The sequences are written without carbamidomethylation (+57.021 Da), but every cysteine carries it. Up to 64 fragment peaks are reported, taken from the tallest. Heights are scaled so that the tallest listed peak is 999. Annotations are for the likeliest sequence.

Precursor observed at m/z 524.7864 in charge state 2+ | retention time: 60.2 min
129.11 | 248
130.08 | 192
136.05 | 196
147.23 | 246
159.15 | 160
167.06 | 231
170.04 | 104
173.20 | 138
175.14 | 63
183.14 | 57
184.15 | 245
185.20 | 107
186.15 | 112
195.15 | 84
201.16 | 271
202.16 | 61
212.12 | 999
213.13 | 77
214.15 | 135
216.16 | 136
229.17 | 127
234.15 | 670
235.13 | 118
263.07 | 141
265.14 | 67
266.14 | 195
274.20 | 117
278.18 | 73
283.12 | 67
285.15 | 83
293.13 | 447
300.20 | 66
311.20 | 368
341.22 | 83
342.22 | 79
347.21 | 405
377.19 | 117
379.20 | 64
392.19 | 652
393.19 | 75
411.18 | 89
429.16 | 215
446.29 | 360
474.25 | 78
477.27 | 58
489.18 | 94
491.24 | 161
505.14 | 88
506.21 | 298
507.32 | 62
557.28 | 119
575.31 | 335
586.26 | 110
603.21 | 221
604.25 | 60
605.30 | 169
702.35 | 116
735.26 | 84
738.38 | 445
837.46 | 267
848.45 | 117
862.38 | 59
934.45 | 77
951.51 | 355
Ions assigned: 147.23 -> y1 | 234.15 -> y2 | 347.21 -> y3 | 446.29 -> y4 | 575.31 -> y5 | 738.38 -> y6 | 837.46 -> y7 | 951.51 -> y8 | 212.12 -> b2 | 311.20 -> b3 | 474.25 -> b4 | 603.21 -> b5 | 702.35 -> b6 | 129.11 -> y1-H2O | 216.16 -> y2-H2O | 557.28 -> y5-H2O | 934.45 -> y8-NH3 | 195.15 -> b2-NH3 | 293.13 -> b3-H2O | 586.26 -> b5-NH3 | 184.15 -> a2 | 283.12 -> a3 | 136.05 -> Y immonium | 604.25 -> b5 isotope
Possible identities:
* PNVYEVISK (confidence 99%)
Modifications: none
Chemical formula: C48H77N11O15
Monoisotopic mass: 1047.5601 Da
Share of listed intensity explained: 56%
Protein: DNA replication licensing factor MCM5 (MCM5, P33992)
Residues: 329-337
Protein's organism: Homo sapiens
Precursor neutral mass: 1047.558 Da
Cleavage: one end was not made by the enzyme

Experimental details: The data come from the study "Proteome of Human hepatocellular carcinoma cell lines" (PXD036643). This one is from Homo sapiens. Sample conditions: run type: fraction series; strain: HCCLM3; material: cultured cells; health: hepatocellular carcinoma; medium: DMEM with 10% fetal bovine serum; extract: whole-cell lysate tryptic peptides, high-pH reversed-phase fractionated; fraction: 5. Digest: trypsin. Acquisition: HCD on Q Exactive HF. Fragment tolerance: 0.5 m/z.